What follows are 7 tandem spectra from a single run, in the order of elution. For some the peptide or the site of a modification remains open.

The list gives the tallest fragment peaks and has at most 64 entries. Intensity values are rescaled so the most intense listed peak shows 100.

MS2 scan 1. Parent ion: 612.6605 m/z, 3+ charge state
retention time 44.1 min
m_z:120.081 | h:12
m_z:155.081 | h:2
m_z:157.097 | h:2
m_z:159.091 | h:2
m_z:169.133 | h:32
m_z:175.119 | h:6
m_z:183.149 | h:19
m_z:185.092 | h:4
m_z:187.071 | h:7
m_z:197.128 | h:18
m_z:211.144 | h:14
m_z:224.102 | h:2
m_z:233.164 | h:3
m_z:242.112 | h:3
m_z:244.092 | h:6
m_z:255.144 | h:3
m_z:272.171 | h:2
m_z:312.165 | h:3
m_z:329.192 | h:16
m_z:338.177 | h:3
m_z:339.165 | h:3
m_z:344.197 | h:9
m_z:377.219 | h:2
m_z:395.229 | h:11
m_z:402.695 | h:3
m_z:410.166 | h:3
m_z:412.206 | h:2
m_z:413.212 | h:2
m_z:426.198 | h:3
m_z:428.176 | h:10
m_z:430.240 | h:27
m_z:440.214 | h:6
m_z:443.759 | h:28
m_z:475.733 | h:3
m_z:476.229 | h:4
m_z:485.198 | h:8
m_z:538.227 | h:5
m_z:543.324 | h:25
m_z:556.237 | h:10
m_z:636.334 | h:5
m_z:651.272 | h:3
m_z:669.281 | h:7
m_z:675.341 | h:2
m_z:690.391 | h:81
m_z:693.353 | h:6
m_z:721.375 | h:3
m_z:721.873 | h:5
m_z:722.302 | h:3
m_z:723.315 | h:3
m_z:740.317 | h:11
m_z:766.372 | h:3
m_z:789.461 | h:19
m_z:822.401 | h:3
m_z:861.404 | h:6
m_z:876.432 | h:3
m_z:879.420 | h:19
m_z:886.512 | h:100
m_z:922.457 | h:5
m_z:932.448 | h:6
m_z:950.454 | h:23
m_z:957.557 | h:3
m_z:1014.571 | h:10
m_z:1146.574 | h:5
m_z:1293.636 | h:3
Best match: PLPSPGSGEGAPVFLTGPR
Match confidence: 0.99
Precursor mass error: +1.0 ppm
Intensity explained: 88%
Bonds covered: 14 of 18
Observed mass: 1834.960 Da
Stretches of unproven order: P1-L2, P3-S4, P5-S7
Peak annotations: {"120.08": "imm. F", "155.08": "int PG", "157.10": "int PS-CO", "169.13": "int PV-CO", "175.12": "y1+", "183.15": "a2+", "185.09": "int PS", "187.07": "int GE", "197.13": "int PV", "211.14": "b2+", "224.10": "int SPG-H2O", "242.11": "int SPG", "244.09": "int GEG", "255.14": "y2-NH3+", "272.17": "y2+", "312.17": "y3-NH3+", "329.19": "y3+", "339.17": "int PSPG", "344.20": "int PVF", "377.22": "b4-H2O+", "395.23": "b4+", "413.21": "y4-NH3+", "426.20": "int PSPGS", "428.18": "int PGSGE", "430.24": "y4+", "443.76": "y8++", "485.20": "int PGSGEG", "543.32": "y5+", "636.33": "b7+", "675.34": "b8-H2O+", "690.39": "y6+", "693.35": "b8+", "721.38": "y15++", "789.46": "y7+", "822.40": "b9+", "861.40": "b10-H2O+", "879.42": "b10+", "886.51": "y8+", "922.46": "a11+", "932.45": "b11-H2O+", "950.45": "b11+", "957.56": "y9+", "1014.57": "y10+", "1146.57": "b13+", "1293.64": "b14+"}

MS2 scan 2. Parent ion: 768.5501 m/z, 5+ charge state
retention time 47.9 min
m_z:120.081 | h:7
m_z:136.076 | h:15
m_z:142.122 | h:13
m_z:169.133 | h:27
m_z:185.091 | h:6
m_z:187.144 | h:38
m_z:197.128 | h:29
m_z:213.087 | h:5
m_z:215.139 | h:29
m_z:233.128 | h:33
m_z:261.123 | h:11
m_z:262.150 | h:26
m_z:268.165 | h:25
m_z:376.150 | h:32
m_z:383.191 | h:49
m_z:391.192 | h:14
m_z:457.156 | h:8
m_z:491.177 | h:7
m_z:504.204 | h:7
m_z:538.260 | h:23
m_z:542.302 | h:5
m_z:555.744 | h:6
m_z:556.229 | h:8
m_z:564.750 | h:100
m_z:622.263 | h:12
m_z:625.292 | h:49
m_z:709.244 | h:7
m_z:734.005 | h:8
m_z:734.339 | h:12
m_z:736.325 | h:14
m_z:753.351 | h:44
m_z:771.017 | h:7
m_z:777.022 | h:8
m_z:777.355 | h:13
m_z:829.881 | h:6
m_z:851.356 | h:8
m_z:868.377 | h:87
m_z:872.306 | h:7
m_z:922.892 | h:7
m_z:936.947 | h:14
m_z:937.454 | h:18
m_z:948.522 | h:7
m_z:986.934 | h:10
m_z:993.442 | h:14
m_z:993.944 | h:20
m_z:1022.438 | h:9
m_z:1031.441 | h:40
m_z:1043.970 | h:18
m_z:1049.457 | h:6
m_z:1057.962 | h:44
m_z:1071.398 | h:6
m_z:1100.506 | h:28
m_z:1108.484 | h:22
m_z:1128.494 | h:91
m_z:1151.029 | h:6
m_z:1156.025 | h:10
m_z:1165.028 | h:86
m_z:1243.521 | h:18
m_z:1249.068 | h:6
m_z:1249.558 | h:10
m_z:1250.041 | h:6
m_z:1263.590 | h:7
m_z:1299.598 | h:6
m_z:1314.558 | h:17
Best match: ITAAQALAHAYFAQYHDPDDEPVADPYDQSFESR
Match confidence: 0.90
Precursor mass error: -1.1 ppm
Intensity explained: 77%
Bonds covered: 15 of 33
Observed mass: 3837.714 Da
Stretches of unproven order: I1-T2, A3-A10, Y11-D17, P18-D20, P22-V23, S33-R34
Peak annotations: {"120.08": "imm. F", "136.08": "imm. Y", "185.09": "int DP-CO", "187.14": "a2+", "197.13": "b2-H2O+", "213.09": "int DP", "215.14": "b2+", "261.12": "y4-NH3++", "262.15": "y2+", "268.17": "b3-H2O+", "376.15": "int DPY", "383.19": "int PVAD", "391.19": "y3+", "457.16": "int PDDE", "491.18": "int DPYD", "504.20": "int PYDQ", "538.26": "y4+", "555.74": "y9-H2O++", "564.75": "y9++", "622.26": "y10++", "625.29": "y5+", "734.01": "b20+++", "734.34": "b20+++ iso1", "736.33": "y6-NH3+", "753.35": "y6+", "777.02": "b21+++", "777.36": "b21+++ iso1", "851.36": "y7-NH3+", "868.38": "y7+", "936.95": "b17++", "937.45": "b17++ iso1", "948.52": "b10+", "1031.44": "y8+", "1100.51": "b20++", "1128.49": "y9+", "1156.03": "b21-H2O++", "1165.03": "b21++", "1243.52": "y10+", "1314.56": "y11+"}

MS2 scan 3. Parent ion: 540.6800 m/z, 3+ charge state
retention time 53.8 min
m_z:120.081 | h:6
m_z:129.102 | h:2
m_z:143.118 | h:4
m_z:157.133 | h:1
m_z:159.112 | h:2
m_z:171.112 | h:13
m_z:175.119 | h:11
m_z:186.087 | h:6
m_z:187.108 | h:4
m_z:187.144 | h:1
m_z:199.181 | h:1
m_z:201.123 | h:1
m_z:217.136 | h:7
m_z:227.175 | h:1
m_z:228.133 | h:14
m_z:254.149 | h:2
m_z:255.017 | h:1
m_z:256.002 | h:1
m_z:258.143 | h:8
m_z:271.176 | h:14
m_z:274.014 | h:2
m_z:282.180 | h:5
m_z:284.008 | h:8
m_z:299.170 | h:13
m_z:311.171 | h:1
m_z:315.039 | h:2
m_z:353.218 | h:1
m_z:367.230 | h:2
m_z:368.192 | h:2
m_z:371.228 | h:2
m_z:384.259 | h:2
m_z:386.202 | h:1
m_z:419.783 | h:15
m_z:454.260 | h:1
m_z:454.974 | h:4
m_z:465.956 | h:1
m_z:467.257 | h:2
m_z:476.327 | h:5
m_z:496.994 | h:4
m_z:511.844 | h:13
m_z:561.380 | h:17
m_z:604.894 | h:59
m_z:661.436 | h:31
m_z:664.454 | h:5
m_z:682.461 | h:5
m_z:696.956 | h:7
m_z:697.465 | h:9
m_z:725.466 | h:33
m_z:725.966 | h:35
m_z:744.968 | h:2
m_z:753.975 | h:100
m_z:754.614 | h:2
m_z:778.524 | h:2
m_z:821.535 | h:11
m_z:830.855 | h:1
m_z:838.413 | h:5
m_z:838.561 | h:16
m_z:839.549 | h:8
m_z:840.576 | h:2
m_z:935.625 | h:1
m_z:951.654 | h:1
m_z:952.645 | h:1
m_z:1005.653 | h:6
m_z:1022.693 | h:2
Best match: IGGALSVALPALLLRR
Match confidence: 0.99
Precursor mass error: -4.0 ppm
Intensity explained: 83%
Bonds covered: 10 of 15
Observed mass: 1619.018 Da
Stretches of unproven order: P10-R15
Peak annotations: {"143.12": "a2+", "159.11": "int SV-CO", "171.11": "b2+", "175.12": "y1+", "186.09": "int GGA", "187.11": "int SV", "199.18": "int LL-CO", "201.12": "int LS", "227.18": "int LL", "228.13": "b3+", "258.14": "int SVA", "271.18": "a4+", "282.18": "int ALP", "299.17": "b4+", "353.22": "int ALPA", "371.23": "int ALSV", "419.78": "y7++", "476.33": "y8++", "511.84": "y9++", "561.38": "y10++", "604.89": "y11++", "661.44": "y12++", "664.45": "int PALLLR", "696.96": "y13++", "725.47": "y14++", "725.97": "y14++ iso1", "744.97": "y15-H2O++", "753.98": "y15++", "821.54": "y7-NH3+", "838.56": "y7+", "951.65": "y8+", "1005.65": "y9-NH3+"}

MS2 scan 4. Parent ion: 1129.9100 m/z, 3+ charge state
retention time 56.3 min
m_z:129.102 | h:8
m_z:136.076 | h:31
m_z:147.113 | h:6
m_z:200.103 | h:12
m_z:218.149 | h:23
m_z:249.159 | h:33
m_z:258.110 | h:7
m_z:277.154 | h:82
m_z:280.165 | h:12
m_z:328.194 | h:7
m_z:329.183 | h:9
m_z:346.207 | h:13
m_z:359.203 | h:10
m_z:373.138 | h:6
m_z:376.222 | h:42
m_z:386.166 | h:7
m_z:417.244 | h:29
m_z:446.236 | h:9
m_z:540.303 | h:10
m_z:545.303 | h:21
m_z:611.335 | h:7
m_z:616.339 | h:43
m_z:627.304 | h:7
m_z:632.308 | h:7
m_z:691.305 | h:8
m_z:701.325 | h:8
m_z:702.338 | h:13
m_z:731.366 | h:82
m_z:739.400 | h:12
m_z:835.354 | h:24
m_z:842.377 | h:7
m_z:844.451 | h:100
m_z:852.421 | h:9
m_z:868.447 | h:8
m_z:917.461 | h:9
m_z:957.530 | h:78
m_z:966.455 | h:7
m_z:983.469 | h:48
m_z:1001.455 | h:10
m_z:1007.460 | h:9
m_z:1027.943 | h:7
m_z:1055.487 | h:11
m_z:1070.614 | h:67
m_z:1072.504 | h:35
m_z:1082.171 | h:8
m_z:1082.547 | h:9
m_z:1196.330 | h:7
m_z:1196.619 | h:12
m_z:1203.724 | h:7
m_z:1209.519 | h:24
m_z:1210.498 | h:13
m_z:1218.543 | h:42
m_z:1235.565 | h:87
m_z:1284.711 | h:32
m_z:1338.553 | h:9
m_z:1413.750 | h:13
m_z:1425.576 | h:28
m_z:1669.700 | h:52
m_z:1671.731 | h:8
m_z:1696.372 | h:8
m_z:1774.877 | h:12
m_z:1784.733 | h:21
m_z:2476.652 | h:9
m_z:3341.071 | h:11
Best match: YGPEALAGNQAYPSLLEAQEDVLLLDAQAQAK picked at isotope +1
Match confidence: 0.90
Intensity explained: 56%
Bonds covered: 15 of 31
Observed mass: 3386.708 Da (M+1 peak)
Stretches of unproven order: Y1-A7, G8-A11, P13-Q19, D21-V22
Peak annotations: {"129.10": "y1-H2O+", "136.08": "imm. Y", "147.11": "y1+", "200.10": "int QA", "218.15": "y2+", "258.11": "int QE", "328.19": "y3-H2O+", "329.18": "y3-NH3+", "346.21": "y3+", "386.17": "int DAQA", "417.24": "y4+", "540.30": "int PSLLE", "545.30": "y5+", "611.34": "int PSLLEA", "616.34": "y6+", "702.34": "b7+", "731.37": "y7+", "844.45": "y8+", "957.53": "y9+", "1070.61": "y10+", "1072.50": "b11+", "1218.54": "b12-NH3+", "1235.57": "b12+", "1284.71": "y12+", "1413.75": "y13+"}

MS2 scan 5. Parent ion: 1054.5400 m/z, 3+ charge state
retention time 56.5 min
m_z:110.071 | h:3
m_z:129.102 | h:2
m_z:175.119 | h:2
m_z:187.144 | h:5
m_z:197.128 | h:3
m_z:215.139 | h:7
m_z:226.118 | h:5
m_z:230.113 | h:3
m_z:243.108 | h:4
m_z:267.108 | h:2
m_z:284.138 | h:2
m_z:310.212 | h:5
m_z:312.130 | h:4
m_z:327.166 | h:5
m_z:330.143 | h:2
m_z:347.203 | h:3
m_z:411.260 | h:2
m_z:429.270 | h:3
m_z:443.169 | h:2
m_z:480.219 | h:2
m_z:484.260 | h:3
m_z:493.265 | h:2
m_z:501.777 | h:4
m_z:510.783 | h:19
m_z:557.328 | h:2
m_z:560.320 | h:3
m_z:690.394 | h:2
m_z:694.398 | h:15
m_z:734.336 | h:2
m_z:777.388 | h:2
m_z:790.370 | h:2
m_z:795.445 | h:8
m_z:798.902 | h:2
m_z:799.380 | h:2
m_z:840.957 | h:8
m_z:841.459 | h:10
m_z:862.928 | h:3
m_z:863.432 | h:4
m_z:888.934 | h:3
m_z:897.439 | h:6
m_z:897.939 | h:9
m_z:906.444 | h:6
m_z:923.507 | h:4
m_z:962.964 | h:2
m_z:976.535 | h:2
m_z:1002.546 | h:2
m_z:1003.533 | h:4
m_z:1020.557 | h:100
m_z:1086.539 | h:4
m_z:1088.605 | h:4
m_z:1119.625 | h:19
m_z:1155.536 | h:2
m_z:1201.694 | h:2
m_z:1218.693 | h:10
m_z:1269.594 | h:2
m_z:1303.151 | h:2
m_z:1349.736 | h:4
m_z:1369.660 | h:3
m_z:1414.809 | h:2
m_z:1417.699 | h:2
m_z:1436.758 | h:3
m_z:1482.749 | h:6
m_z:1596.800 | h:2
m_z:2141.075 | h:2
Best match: LTITQFMNHPWINQ(+0.98)SMVVPQTPLHTAR
Match confidence: 0.65
Lower-ranked matches: LTITQFMNHPWINQSMVVPQTPLHTAR picked at isotope +1 - 0.30
Observed mass: 3160.598 Da
Peak annotations for the leading candidate: {"110.07": "imm. H", "175.12": "y1+", "187.14": "a2+", "197.13": "b2-H2O+", "215.14": "b2+", "226.12": "int PQ", "230.11": "int TQ", "284.14": "int PW", "310.21": "b3-H2O+", "327.17": "int PQT", "347.20": "y3+", "411.26": "b4-H2O+", "429.27": "b4+", "484.26": "y4+", "501.78": "y9-H2O++", "510.78": "y9++", "557.33": "b5+", "560.32": "y10++", "694.40": "y6+", "795.45": "y7+", "798.90": "b13++", "897.94": "b15-H2O++", "923.51": "y8+", "1002.55": "y9-H2O+", "1003.53": "y9-NH3+", "1020.56": "y9+", "1086.54": "b9+", "1119.63": "y10+", "1218.69": "y11+", "1303.15": "y22++", "1349.74": "y12+", "1369.66": "b11+", "1417.70": "y24++", "1436.76": "y13+", "1482.75": "b12+", "1596.80": "b13+"}

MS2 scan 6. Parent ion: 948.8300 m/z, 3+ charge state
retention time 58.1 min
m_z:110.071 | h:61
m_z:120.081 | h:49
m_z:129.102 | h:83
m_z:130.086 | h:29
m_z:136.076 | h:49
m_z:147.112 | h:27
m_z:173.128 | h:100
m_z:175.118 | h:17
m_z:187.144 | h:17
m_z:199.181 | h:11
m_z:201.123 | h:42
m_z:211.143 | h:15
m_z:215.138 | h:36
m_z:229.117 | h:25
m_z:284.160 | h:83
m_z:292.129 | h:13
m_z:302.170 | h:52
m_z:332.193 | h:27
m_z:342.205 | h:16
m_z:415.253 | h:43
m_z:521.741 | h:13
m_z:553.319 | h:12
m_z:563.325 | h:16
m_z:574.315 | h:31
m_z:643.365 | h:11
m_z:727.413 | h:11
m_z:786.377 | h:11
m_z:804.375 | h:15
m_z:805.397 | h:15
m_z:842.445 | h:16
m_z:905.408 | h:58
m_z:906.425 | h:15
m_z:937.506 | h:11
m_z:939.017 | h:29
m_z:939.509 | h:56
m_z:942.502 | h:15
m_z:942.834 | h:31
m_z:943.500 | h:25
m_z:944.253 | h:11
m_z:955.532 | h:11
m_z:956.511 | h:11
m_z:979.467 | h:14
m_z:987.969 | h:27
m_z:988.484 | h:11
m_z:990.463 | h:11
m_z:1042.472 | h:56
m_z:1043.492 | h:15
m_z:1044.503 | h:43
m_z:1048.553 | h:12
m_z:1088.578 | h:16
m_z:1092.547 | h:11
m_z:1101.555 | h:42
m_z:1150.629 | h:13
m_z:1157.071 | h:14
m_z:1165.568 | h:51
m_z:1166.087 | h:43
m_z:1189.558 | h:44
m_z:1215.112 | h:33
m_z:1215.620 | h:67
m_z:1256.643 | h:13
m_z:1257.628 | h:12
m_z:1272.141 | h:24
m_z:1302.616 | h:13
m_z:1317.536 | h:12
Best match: STILVELINKEETALFHTDDIENAK picked at isotope +1
Match confidence: 0.90
Intensity explained: 62%
Bonds covered: 14 of 24
Observed mass: 2843.468 Da (M+1 peak)
Stretches of unproven order: S1-I3, N9-A14, I21-E22, N23-A24
Peak annotations: {"110.07": "imm. H", "120.08": "imm. F", "129.10": "y1-H2O+", "130.09": "y1-NH3+", "147.11": "y1+", "187.14": "int TI-CO", "201.12": "y2-NH3+", "215.14": "int TI", "229.12": "int VE", "284.16": "b3-H2O+", "302.17": "b3+", "332.19": "y3+", "415.25": "b4+", "521.74": "y9++", "574.32": "y5+", "643.37": "b6+", "804.38": "y7+", "905.41": "y8+", "942.50": "precursor-H2O+++", "942.83": "precursor-NH3+++", "979.47": "y17-NH3++", "987.97": "y17++", "1042.47": "y9+", "1044.50": "y18++", "1092.55": "y19-NH3++", "1157.07": "y20-NH3++", "1165.57": "y20++", "1189.56": "y10+", "1215.11": "y21++", "1215.62": "y21++ iso1", "1256.64": "b22++", "1302.62": "y11+"}

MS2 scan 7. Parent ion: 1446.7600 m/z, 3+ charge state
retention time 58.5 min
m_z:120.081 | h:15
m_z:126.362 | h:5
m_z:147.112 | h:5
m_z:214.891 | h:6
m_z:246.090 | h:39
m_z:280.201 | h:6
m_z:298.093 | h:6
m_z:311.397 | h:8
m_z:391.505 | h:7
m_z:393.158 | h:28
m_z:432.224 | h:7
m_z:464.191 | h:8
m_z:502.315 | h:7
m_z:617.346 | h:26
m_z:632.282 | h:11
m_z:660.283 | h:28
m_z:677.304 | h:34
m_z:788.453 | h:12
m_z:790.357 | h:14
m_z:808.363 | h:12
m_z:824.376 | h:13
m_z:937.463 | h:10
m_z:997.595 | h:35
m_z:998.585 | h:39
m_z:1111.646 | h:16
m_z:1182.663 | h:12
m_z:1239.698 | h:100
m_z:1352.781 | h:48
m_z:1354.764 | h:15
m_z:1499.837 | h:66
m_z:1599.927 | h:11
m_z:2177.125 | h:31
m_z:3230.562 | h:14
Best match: KISSESARNYIQSLTQMPKMNFANVFIGANPLAVDLLEK
Match confidence: 0.60
Lower-ranked matches: anything else - 0.40
Observed mass: 4337.258 Da
Peak annotations: {"120.08": "imm. F", "147.11": "y1+", "246.09": "int MN", "393.16": "int MNF", "432.22": "int FANV", "464.19": "int MNFA", "502.32": "y4+", "617.35": "y5+", "997.60": "y9+", "1111.65": "y10+", "1182.66": "y11+", "1239.70": "y12+", "1352.78": "y13+", "1499.84": "y14+"}

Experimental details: The origin of the sample is Homo sapiens. The protease used was trypsin. MS/MS fragmentation: HCD.